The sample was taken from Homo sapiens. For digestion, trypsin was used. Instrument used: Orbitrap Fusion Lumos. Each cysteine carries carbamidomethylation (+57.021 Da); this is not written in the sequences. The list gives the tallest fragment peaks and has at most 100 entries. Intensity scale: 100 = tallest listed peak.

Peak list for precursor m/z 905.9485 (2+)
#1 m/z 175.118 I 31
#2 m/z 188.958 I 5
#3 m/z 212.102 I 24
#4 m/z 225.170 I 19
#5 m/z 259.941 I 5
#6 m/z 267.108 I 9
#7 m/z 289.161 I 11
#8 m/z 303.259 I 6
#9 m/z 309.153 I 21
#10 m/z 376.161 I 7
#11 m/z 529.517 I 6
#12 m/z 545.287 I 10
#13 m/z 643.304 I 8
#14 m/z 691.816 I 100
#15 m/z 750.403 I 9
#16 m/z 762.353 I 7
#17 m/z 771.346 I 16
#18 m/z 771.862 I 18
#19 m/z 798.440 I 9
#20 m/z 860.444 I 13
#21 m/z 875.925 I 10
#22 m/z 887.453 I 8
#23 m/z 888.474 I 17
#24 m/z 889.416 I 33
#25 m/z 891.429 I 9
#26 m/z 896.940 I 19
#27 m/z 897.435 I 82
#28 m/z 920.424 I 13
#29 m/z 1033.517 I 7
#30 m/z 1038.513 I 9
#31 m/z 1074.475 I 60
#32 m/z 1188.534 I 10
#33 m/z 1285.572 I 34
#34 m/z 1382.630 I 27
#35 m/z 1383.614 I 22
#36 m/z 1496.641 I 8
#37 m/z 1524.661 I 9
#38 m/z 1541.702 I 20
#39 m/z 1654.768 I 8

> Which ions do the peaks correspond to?
175.118 y1 +R; 920.424 y7; 1033.517 y8 +I; 1541.702 y12; 771.346 y12^2; 1654.768 y13 +L; 1038.513 b8; 762.353 b12^2; 1524.661 y12-NH3; 896.940 precursor-H2O^2; 897.435 precursor-NH3^2

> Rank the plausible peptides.
1. RLPCNHIFHTSCLR	99%

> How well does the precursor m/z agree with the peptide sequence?
Error in ppm: -3.0 (calculated m/z 905.9512).

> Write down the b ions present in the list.
b8 and b12.